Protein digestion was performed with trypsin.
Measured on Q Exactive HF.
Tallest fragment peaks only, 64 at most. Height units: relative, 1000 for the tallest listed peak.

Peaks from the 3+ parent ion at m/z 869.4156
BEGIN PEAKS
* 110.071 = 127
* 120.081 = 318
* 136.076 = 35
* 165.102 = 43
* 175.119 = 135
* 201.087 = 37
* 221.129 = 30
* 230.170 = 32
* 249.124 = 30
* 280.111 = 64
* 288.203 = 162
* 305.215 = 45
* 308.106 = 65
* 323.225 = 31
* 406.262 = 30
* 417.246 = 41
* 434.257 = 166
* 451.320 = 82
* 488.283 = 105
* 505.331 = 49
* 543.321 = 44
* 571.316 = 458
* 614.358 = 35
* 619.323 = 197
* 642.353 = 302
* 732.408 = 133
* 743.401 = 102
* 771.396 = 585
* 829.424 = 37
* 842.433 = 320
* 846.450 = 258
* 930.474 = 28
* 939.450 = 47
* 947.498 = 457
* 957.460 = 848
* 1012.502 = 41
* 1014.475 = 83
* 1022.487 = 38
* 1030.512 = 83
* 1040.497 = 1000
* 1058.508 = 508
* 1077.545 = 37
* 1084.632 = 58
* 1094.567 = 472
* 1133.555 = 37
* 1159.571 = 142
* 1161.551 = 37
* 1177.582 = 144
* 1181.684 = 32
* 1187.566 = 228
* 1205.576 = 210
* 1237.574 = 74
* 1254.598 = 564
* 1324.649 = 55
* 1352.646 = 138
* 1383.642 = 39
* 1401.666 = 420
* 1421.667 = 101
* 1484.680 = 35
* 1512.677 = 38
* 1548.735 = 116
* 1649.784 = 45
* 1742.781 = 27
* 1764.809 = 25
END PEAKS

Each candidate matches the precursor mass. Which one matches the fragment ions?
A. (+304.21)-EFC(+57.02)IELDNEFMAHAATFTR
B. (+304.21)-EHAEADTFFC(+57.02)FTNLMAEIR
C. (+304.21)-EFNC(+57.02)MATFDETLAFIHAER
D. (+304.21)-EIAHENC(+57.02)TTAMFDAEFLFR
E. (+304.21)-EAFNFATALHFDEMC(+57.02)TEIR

Choice B, (+304.21)-EHAEADTFFC(+57.02)FTNLMAEIR.

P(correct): 99%
Fragment ions:
ion	m/z
imm H	110.07
imm F	120.08
y1	175.12
internal AE	201.09
internal TF-CO	221.13
internal TF	249.12
internal FC(+57.02)-CO	280.11
y2	288.20
tag ion	305.22
internal FC(+57.02)	308.11
a1	406.26
y3	417.25
b1	434.26
y4	488.28
a2	543.32
b2	571.32
a3	614.36
y5	619.32
b3	642.35
y6	732.41
a4	743.40
b4	771.40
y7-NH3	829.42
b5	842.43
y7	846.45
y8-NH3	930.47
b6-H2O	939.45
y8	947.50
b6	957.46
a7	1030.51
b7-H2O	1040.50
b7	1058.51
y9-NH3	1077.55
y9	1094.57
a8	1177.58
b8-H2O	1187.57
b8	1205.58
y10-NH3	1237.57
y10	1254.60
a9	1324.65
b9	1352.65
y11	1401.67
a10	1484.68
b10	1512.68
y12	1548.74
y13	1649.78
b12-H2O	1742.78
y14	1764.81